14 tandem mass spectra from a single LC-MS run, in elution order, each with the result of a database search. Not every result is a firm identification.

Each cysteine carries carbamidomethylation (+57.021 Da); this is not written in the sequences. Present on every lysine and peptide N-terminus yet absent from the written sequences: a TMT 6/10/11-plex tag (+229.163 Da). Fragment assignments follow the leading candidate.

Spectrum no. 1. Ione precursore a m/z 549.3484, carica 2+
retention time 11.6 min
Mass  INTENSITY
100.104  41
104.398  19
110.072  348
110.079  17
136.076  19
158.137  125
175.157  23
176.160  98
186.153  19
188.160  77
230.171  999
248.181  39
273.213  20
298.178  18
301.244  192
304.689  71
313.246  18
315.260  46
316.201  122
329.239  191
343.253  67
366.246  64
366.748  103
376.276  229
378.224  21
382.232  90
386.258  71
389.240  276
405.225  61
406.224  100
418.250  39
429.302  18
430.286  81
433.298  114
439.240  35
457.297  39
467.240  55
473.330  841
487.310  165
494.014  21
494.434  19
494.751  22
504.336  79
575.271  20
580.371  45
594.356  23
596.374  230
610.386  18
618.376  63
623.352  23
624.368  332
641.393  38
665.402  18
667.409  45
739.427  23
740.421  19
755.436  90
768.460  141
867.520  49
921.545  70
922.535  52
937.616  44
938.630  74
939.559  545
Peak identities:
* 230.171 = intact tag
* 110.072 = Imm-H
* 624.368 = y4-NH3
* 376.276 = y1
* 487.310 = y3-NH3
* 433.298 = y2
* 755.436 = y6
* 504.336 = y3
* 343.253 = b1
* 315.260 = a1
* 457.297 = b3
* 641.393 = y4
* 594.356 = b4
* 378.224 = y6²⁺
* 429.302 = a3
Sequence: IGGHAGK
Est. probability: 98%
Runners-up: none close
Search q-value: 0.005; Taxon: Homo sapiens; Measured neutral mass: 1096.682 Da; Specificity: one end was not made by the enzyme; Order not fixed by the main ion series: none

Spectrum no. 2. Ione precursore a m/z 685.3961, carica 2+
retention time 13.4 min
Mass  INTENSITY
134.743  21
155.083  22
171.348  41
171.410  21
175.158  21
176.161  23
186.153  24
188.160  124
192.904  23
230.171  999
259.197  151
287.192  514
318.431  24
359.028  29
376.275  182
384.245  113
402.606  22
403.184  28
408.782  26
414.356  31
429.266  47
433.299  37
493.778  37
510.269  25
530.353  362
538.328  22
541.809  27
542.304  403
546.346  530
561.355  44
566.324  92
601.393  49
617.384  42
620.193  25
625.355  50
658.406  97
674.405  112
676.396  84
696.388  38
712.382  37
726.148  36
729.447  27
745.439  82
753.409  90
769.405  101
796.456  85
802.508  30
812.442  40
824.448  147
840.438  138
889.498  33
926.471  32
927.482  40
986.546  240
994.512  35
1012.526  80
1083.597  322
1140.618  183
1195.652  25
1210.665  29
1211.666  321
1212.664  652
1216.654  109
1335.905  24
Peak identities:
* 230.171 = intact tag
* 546.346 = y3
* 287.192 = b1
* 542.304 = y10²⁺
* 1083.597 = y10
* 986.546 = y9
* 376.275 = y1
* 259.197 = a1
* 824.448 = b8
* 384.245 = b2
* 674.405 = y5
* 753.409 = b7
* 796.456 = a8
* 676.396 = precursor-H2O²⁺
* 745.439 = y6
* 625.355 = b5
* 617.384 = y4
* 696.388 = b6
* 433.299 = y2
* 493.778 = y9²⁺
* 994.512 = b10
* 889.498 = y8
* 155.083 = int. PG
Sequence: GPPGSAGAP[Oxidation]GK
Est. probability: 75%
Runners-up: none close
Measured neutral mass: 1368.778 Da

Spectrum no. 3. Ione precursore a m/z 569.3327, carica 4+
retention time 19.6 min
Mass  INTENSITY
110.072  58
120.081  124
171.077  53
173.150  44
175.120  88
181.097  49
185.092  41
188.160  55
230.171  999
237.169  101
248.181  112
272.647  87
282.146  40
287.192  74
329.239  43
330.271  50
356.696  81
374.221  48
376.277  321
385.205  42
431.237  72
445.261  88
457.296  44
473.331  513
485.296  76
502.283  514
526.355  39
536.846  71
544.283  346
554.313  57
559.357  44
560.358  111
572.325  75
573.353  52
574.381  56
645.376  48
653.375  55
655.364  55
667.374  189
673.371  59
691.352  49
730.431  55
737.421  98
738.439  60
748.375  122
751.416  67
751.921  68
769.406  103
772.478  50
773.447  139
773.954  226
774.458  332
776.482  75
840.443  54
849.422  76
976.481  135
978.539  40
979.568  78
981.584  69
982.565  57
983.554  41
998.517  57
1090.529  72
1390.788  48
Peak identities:
* 230.171 = intact tag
* 473.331 = y2
* 376.277 = y1
* 667.374 = b9²⁺
* 976.481 = b8
* 237.169 = y2²⁺
* 485.296 = b3
* 572.325 = b4
* 287.192 = b1
* 751.921 = b11²⁺+i
* 751.416 = b11²⁺
* 673.371 = b5
* 554.313 = b4-H2O
* 574.381 = y3
* 655.364 = b5-H2O
* 772.478 = y5
* 645.376 = a5
* 457.296 = a3
* 526.355 = int. KPA
Sequence: GPTSTTSDKPAPTTPK selected as M+1
Est. probability: 99%
Runners-up: none close
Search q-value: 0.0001; Taxon: Homo sapiens; Measured neutral mass: 2273.302 Da (M+1 peak); Order not fixed by the main ion series: P2-T3, T6-D8, P10-A11, P12-T13

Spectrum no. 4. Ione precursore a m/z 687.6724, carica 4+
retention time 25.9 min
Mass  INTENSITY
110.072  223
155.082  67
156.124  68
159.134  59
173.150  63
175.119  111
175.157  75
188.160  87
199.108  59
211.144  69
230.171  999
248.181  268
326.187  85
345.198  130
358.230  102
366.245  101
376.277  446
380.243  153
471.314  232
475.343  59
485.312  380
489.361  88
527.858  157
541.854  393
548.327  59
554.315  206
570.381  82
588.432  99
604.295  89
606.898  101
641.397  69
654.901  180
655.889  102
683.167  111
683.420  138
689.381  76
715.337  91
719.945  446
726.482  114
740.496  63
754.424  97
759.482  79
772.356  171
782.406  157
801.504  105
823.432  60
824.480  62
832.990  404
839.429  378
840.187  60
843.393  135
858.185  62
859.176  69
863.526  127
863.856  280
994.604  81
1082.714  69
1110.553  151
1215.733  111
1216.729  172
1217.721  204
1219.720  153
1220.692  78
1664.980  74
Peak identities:
* 230.171 = intact tag
* 719.945 = y8²⁺
* 832.990 = y10²⁺
* 541.854 = b6²⁺
* 485.312 = b5²⁺
* 654.901 = b8²⁺
* 380.243 = b3²⁺
* 683.420 = precursor-NH3⁴⁺+i
* 345.198 = b1
* 726.482 = y4
* 175.119 = y1
* 683.167 = precursor-NH3⁴⁺
* 801.504 = y15³⁺
* 606.898 = y6²⁺
* 994.604 = y13²⁺
* 759.482 = b3
* 1664.980 = y10
* 824.480 = y10-NH3²⁺
* 858.185 = b15³⁺
Sequence: DGKPLLPEPEEKPKPR selected as M+1
Est. probability: 99%
Runners-up: none close
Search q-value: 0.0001; Taxon: Homo sapiens; Measured neutral mass: 2746.660 Da (M+1 peak); Order not fixed by the main ion series: G2-K3, P4-L5, P7-E8, P9-E10, E11-K12, P13-P15

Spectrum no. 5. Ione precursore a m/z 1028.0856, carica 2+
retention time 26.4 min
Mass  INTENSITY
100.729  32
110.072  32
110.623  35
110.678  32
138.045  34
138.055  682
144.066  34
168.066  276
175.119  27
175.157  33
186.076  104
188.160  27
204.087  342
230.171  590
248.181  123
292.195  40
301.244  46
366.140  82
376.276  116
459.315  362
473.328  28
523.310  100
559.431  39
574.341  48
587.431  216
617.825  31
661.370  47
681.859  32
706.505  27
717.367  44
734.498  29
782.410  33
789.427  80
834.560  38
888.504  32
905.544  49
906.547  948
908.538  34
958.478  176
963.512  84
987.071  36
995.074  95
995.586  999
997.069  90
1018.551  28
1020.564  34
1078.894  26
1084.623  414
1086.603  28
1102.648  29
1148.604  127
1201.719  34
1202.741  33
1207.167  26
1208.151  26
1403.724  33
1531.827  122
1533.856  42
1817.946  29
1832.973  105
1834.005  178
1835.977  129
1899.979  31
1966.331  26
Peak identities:
* 995.586 = precursor-CH4SO²⁺
* 906.547 = b4
* 230.171 = intact tag
* 1084.623 = y8-CH4SO
* 459.315 = y2-CH4SO
* 587.431 = b1
* 1148.604 = y8
* 1531.827 = b10
* 376.276 = y1
* 523.310 = y2
* 789.427 = y5-CH4SO
* 574.341 = y3-CH4SO
* 661.370 = y4-CH4SO
* 559.431 = a1
* 1201.719 = b7
* 1403.724 = y11-CH4SO
* 1102.648 = b6
* 734.498 = b2
* 706.505 = a2
Sequence: KFGDPVVQSDM[Oxidation]K selected as M+1
Est. probability: 99%
Runners-up: none close
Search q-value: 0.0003; Taxon: Homo sapiens; Measured neutral mass: 2054.157 Da (M+1 peak); Order not fixed by the main ion series: G3-D4, P5-V6, Q8-D10

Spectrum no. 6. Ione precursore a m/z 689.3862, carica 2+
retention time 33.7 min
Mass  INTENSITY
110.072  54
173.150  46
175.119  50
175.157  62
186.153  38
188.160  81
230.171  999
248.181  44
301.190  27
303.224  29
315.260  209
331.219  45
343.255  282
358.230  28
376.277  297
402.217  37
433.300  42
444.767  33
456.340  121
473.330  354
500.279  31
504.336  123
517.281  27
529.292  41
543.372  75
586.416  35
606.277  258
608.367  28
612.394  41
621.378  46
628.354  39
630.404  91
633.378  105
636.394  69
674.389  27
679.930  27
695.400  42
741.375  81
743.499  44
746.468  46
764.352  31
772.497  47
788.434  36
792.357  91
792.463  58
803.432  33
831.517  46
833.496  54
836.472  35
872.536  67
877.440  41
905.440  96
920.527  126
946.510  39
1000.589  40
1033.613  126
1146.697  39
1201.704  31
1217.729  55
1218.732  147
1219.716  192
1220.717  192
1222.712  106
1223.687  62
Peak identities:
* 230.171 = intact tag
* 473.330 = y2
* 376.277 = y1
* 606.277 = b3
* 905.440 = b5
* 792.357 = b4
* 772.497 = y4
* 331.219 = b1
* 586.416 = y3
* 303.224 = a1
Sequence: TCDWLPK
Est. probability: 95%
Runners-up: none close
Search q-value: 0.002; Taxon: Homo sapiens; Measured neutral mass: 1376.758 Da; Order not fixed by the main ion series: C2-D3

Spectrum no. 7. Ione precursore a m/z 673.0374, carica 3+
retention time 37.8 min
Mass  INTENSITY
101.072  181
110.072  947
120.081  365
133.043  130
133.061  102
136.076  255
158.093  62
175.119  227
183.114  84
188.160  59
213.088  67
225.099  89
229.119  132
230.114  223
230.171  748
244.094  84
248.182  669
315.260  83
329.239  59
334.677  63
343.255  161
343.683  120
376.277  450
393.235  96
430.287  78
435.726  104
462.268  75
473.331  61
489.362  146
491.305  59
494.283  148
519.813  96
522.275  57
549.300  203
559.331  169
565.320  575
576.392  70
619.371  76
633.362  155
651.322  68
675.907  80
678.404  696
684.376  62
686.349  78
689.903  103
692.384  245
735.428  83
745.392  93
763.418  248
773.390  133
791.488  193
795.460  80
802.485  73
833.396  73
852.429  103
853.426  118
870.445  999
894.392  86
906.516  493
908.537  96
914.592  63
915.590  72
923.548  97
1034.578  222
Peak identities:
* 870.445 = y8
* 110.072 = Imm-H
* 230.171 = intact tag
* 678.404 = b4
* 565.320 = b3
* 906.516 = b6
* 136.076 = Imm-Y
* 175.119 = y1
* 1034.578 = b7
* 549.300 = y5
* 791.488 = b5
* 101.072 = Imm-Q
* 494.283 = b2
* 773.390 = y7
* 229.119 = int. LN[Deamidated]
* 343.683 = y6²⁺
* 853.426 = y8-NH3
* 435.726 = y8²⁺
* 852.429 = y8-H2O
* 393.235 = b1
* 225.099 = int. SH
* 244.094 = int. N[Deamidated]Q
* 462.268 = y4
* 334.677 = y6-H2O²⁺
* 158.093 = y1-NH3
Sequence: YTAILN[Deamidated]QIPSHSSSIR
Est. probability: 99%
Runners-up: none close
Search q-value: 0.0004; Taxon: Homo sapiens; Measured neutral mass: 2016.090 Da; Order not fixed by the main ion series: S13-I15

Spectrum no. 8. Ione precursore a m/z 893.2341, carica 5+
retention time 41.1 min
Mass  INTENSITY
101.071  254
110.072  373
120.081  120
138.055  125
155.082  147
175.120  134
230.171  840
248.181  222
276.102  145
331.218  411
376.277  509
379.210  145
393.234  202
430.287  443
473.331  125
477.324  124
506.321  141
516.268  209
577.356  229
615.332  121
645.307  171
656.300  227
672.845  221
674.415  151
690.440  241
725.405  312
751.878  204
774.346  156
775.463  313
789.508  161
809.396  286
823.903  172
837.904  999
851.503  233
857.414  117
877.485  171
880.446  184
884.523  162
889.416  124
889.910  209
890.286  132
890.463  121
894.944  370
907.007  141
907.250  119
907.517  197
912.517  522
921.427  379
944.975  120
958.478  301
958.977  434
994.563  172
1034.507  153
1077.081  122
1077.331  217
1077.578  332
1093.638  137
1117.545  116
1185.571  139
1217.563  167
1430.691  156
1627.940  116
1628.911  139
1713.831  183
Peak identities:
* 837.904 = b14²⁺
* 230.171 = intact tag
* 912.517 = b6
* 958.977 = b16²⁺+i
* 331.218 = b1
* 921.427 = y7
* 110.072 = Imm-H
* 775.463 = b5
* 958.478 = b16²⁺
* 809.396 = b13²⁺
* 101.071 = Imm-Q
* 672.845 = b10²⁺
* 889.910 = y15²⁺+i
* 516.268 = y4
* 751.878 = b12²⁺
* 1713.831 = y15-CH4SO
* 645.307 = y5
* 884.523 = a6
* 774.346 = y6
* 1430.691 = y12-CH4SO
* 1034.507 = y8
* 674.415 = b4
* 379.210 = y3
* 175.120 = y1
* 889.416 = y15²⁺
* 615.332 = b9²⁺
* 120.081 = Imm-F
* 1117.545 = y9-CH4SO
Sequence: TPFVTHPGYDTGN[Deamidated]GIQLPGTSGQQPSVGQQM[Oxidation]IFEEHGFR selected as M+1
Est. probability: 90%
Runners-up: none close
Taxon: Homo sapiens; Measured neutral mass: 4461.134 Da (M+1 peak); Order not fixed by the main ion series: P2-V4, P7-Y9, T11-G12, I15-Q16, L17-Q24, P25-M31, G37-F38

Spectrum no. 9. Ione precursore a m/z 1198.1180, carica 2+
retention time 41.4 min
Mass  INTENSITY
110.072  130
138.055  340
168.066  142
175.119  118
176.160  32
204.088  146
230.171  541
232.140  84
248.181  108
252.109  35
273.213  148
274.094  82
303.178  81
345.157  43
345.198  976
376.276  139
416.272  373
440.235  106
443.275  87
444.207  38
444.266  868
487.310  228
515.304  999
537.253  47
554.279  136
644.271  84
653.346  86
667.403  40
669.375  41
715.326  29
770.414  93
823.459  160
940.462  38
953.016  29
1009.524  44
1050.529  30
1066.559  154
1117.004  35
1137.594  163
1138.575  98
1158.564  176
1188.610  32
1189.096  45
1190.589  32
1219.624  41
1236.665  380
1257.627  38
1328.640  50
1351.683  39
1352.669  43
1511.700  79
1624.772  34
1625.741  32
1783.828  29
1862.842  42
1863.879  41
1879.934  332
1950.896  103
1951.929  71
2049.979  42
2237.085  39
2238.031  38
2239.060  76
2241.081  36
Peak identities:
* 515.304 = b3
* 345.198 = b1
* 444.266 = b2
* 230.171 = intact tag
* 1236.665 = y12
* 416.272 = a2
* 1879.934 = y18
* 487.310 = a3
* 1158.564 = b9
* 1137.594 = y11
* 823.459 = y8
* 1066.559 = y10
* 554.279 = y5
* 110.072 = Imm-H
* 175.119 = y1
* 440.235 = y4
* 770.414 = b6
* 653.346 = y6
* 644.271 = int. PGTLCD
* 232.140 = y2
* 303.178 = y3
* 1511.700 = y14
* 537.253 = y5-NH3
* 1189.096 = precursor-NH3²⁺
* 1009.524 = y9
* 1219.624 = y12-NH3
* 669.375 = b5
* 1351.683 = y13
* 940.462 = y18²⁺
* 1257.627 = b10
* 252.109 = int. NH
* 1624.772 = y15
* 1188.610 = precursor-H2O²⁺
Sequence: DVAPGTLCDVAGWGIVNHAGR selected as M+1
Est. probability: 99%
Runners-up: none close
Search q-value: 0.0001; Taxon: Homo sapiens; Measured neutral mass: 2394.221 Da (M+1 peak); Order not fixed by the main ion series: P4-G5, G14-I15

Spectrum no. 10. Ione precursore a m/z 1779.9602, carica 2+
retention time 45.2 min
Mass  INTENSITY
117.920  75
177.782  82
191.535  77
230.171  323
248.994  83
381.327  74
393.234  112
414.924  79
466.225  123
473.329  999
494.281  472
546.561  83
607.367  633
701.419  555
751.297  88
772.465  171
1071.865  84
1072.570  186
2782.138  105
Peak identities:
* 473.329 = y2
* 607.367 = b3
* 701.419 = y4
* 494.281 = b2
* 230.171 = intact tag
* 772.465 = y5
* 393.234 = b1
Sequence: YTLPPGVDPTQVSSSLSPEGTLTVEAPMPK selected as M+2
Est. probability: 60%
Runners-up: none close
Measured neutral mass: 3557.906 Da (M+2 peak)

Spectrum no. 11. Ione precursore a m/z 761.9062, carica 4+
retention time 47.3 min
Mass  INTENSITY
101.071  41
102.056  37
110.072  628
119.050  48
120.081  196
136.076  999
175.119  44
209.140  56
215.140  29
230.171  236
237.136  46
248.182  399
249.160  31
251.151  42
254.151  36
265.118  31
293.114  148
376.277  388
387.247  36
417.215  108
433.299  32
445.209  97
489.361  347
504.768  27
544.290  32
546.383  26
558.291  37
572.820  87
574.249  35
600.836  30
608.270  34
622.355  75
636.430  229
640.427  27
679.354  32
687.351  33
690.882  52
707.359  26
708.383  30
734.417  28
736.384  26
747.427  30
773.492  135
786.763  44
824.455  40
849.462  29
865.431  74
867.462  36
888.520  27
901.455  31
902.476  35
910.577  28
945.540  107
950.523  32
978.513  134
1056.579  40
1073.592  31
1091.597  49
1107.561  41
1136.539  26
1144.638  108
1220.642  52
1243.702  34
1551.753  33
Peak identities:
* 136.076 = Imm-Y
* 110.072 = Imm-H
* 376.277 = y1
* 489.361 = y2
* 230.171 = intact tag
* 636.430 = y3
* 120.081 = Imm-F
* 293.114 = int. YE
* 773.492 = y4
* 1144.638 = y8
* 945.540 = y6
* 572.820 = y8²⁺
* 622.355 = y9²⁺
* 209.140 = int. HV-CO
* 690.882 = y10²⁺
* 1091.597 = b8
* 237.136 = int. HV
* 251.151 = int. LH
* 101.071 = Imm-Q
* 1056.579 = y7-NH3
* 102.056 = Imm-E
* 387.247 = y4²⁺
* 1243.702 = y9
* 1551.753 = b12
* 1073.592 = y7
* 265.118 = int. YE-CO
* 901.455 = b14²⁺
* 747.427 = y11²⁺
* 888.520 = y5
Sequence: QGLYELSASN[Ammonia-loss]FELHVAQGDHFIK
Est. probability: 70%
Runners-up: none close
Measured neutral mass: 3043.596 Da

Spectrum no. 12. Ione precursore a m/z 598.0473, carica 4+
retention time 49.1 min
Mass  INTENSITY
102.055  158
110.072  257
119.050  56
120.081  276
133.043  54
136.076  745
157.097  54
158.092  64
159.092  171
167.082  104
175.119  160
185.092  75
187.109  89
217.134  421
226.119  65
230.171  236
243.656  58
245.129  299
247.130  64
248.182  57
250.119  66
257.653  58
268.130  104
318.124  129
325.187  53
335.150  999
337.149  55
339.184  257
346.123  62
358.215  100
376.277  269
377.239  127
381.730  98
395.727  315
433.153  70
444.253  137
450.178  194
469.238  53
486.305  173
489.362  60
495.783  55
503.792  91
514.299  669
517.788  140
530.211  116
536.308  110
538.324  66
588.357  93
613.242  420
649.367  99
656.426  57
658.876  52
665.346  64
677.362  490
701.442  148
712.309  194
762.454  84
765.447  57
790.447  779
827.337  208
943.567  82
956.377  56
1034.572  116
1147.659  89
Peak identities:
* 335.150 = y2
* 790.447 = b4
* 136.076 = Imm-Y
* 514.299 = b2
* 677.362 = b3
* 217.134 = int. PF-CO
* 613.242 = y4
* 395.727 = b4²⁺
* 245.129 = int. PF
* 120.081 = Imm-F
* 110.072 = Imm-H
* 339.184 = b3²⁺
* 230.171 = intact tag
* 827.337 = y6
* 450.178 = y3
* 712.309 = y5
* 486.305 = a2
* 175.119 = y1
* 102.055 = Imm-E
* 517.788 = b6²⁺
* 444.253 = b5²⁺
* 318.124 = y2-NH3
* 377.239 = b1
* 530.211 = int. PSTED
* 1034.572 = b6
* 167.082 = int. PS-H2O
* 358.215 = int. LPF
* 649.367 = a3
* 1147.659 = b7
* 762.454 = a4
* 185.092 = int. PS
* 433.153 = y3-NH3
* 158.092 = y1-NH3
* 346.123 = int. TED
* 257.653 = b2²⁺
* 956.377 = y7
* 157.097 = int. PS-CO
* 133.043 = Imm-C(cam)
Sequence: FHYLPFLPSTEDVYDCR selected as M+1
Est. probability: 99%
Runners-up: none close
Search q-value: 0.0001; Taxon: Homo sapiens; Measured neutral mass: 2388.160 Da (M+1 peak); Order not fixed by the main ion series: P8-T10

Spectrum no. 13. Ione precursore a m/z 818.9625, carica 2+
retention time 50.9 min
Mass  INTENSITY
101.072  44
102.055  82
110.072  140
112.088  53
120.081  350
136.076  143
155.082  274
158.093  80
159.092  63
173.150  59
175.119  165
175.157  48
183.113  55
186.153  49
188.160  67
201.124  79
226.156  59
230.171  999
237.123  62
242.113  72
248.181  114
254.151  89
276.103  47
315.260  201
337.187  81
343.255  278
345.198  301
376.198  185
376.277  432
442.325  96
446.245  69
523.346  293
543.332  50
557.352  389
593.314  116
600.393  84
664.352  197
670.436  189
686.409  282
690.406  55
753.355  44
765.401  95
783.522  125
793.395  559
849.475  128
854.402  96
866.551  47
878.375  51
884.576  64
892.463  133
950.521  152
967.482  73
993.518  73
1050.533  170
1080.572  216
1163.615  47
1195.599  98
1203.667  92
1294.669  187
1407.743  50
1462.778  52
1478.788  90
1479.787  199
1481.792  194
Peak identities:
* 230.171 = intact tag
* 557.352 = b3
* 120.081 = Imm-F
* 343.255 = b1
* 1080.572 = y10
* 315.260 = a1
* 670.436 = b4
* 1294.669 = y12
* 376.198 = y4
* 175.119 = y1
* 783.522 = b5
* 1195.599 = y11
* 854.402 = y8
* 442.325 = b2
* 102.055 = Imm-E
* 158.093 = y1-NH3
* 967.482 = y9
* 884.576 = b6
* 112.088 = Imm-R-NH3
* 866.551 = b6-H2O
* 753.355 = y7
Sequence: IVDLITFTEGSGR
Est. probability: 99%
Runners-up: none close
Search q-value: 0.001; Taxon: Homo sapiens; Measured neutral mass: 1635.910 Da; Specificity: one end was not made by the enzyme; Order not fixed by the main ion series: F7-E9, G10-G12

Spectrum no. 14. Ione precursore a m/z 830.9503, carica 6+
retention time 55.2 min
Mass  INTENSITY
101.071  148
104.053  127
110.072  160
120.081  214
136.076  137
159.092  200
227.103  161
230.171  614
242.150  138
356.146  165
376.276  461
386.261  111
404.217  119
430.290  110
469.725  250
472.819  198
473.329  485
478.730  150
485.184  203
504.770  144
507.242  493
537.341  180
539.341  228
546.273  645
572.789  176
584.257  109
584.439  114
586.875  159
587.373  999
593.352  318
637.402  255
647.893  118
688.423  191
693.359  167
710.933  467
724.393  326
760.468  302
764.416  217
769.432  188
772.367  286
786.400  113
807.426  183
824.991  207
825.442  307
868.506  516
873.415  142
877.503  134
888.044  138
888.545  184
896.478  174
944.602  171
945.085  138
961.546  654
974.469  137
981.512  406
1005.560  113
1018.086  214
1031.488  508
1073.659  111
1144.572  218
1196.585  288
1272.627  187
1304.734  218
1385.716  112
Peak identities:
* 230.171 = intact tag
* 376.276 = y1
* 981.512 = y6
* 724.393 = b4
* 593.352 = b3
* 825.442 = b5
* 1196.585 = b9
* 539.341 = y2
* 1304.734 = y9
* 769.432 = y4
* 888.545 = y11²⁺+i
* 807.426 = b5-H2O
* 896.478 = b6
* 356.146 = int. PEE
* 101.071 = Imm-Q
* 888.044 = y11²⁺
* 136.076 = Imm-Y
* 104.053 = Imm-M
* 584.439 = int. LLK
* 430.290 = b2
* 584.257 = int. PEEEV
Sequence: VTYMTAQGDPEEEVIGTVMVPGSQNNLLLKPLLPDTEYK selected as M+3
Est. probability: 70%
Runners-up: VTYMTAQGDPEEEVIGTVMVPGSQNN[Deamidated]LLLKPLLPDTEYK selected as M+2, probability 10%; VTYMTAQGDPEEEVIGTVMVPGSQN[Deamidated]NLLLKPLLPDTEYK selected as M+2, probability 10%
Taxon: Homo sapiens; Measured neutral mass: 4979.658 Da (M+3 peak)

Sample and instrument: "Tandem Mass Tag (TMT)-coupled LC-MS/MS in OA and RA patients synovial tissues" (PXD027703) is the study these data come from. The analysed material came from Homo sapiens. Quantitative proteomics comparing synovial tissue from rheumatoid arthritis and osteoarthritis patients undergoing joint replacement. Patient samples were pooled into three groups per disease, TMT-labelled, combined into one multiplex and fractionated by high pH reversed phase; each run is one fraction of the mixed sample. Recorded for this sample: run type: fraction series; material: synovial tissue; mixed groups: rheumatoid arthritis pools and osteoarthritis pools; extract: high pH reversed-phase peptide fraction. The digestion used trypsin. The fragmentation method was HCD, and the measurements were made on Q Exactive.